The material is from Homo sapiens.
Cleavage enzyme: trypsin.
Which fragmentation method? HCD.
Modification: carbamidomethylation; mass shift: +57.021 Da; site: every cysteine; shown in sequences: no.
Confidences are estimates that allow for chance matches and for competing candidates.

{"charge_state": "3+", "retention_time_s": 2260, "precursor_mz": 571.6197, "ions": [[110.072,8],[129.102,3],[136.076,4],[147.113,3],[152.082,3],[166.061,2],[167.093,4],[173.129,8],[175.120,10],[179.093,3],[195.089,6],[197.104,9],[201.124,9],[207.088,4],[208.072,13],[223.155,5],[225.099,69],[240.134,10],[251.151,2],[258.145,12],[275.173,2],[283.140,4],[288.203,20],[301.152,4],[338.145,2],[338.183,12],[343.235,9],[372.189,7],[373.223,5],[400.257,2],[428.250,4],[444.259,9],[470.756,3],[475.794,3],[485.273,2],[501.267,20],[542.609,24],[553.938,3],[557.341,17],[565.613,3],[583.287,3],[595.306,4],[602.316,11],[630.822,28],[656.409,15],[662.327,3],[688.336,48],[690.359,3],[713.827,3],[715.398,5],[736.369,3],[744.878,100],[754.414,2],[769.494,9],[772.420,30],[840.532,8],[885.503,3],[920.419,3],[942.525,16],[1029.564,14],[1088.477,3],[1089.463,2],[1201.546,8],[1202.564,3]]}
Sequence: SHIDALREQ[Deamidated]NMELR
Estimated confidence: probable
Not ruled out: SHIDALREQN[Deamidated]MELR, outside chance
Chemical formula: C70H117N23O25S | Explained intensity: 54% | Bond coverage: 10 of 13 | Protein: T-complex protein 10A homolog 1 (TCP10L, Q8TDR4) | Observed mass: 1711.837 Da | Order taken from the database: L6-R7, E8-Q9, M11-E12
Peak labels (first sequence): 175.120 (y1); 288.203 (y2); 662.327 (y5); 920.419 (y7); 595.306 (y9++); 630.822 (y10++); 688.336 (y11++); 744.878 (y12++); 542.609 (y13+++); 225.099 (b2); 338.183 (b3); 583.287 (b10++); 736.369 (y12-NH3++); 207.088 (b2-H2O); 197.104 (a2); 565.613 (prec-H2O+++); 223.155 (int. HI-CO); 251.151 (int. HI); 110.072 (H immonium)